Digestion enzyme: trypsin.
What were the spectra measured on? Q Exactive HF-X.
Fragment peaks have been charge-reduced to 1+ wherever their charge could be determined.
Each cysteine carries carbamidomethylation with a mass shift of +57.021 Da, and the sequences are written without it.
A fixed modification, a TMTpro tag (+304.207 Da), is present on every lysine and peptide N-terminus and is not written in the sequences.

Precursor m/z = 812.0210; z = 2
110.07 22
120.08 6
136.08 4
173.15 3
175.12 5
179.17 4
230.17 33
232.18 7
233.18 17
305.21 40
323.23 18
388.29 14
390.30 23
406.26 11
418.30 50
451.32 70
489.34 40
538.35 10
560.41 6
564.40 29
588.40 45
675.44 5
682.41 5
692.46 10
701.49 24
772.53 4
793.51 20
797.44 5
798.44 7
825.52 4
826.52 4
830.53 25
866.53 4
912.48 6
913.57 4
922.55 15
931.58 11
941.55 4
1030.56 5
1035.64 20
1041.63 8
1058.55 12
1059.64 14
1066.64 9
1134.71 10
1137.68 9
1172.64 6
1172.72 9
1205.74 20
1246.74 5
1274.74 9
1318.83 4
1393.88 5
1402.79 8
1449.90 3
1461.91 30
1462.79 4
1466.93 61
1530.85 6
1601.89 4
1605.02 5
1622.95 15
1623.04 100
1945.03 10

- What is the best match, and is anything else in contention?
  #1 IAVLETQLK | very strong, 99%

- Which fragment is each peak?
  parent = 1623.04, y1 = 451.32, b1 = 418.30, b3 = 588.40, whole tag = 305.21, b2 = 489.34, y2 = 564.40, b5 = 830.53, b4 = 701.49, a1 = 390.30, y6 = 1035.64, y8 = 1205.74, y4 = 793.51, y5 = 922.55, b7 = 1059.64, b6 = 931.58, y7 = 1134.71, y3 = 692.46, b8 = 1172.72, b7-H2O = 1041.63, a3 = 560.41, y3-NH3 = 675.44, b6-H2O = 913.57

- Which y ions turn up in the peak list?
  y1, y2, y3, y4, y5, y6, y7 and y8.

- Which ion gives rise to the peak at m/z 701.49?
  The peak at m/z 701.49 is b4: the first 4 residues (IAVL), charge 1+.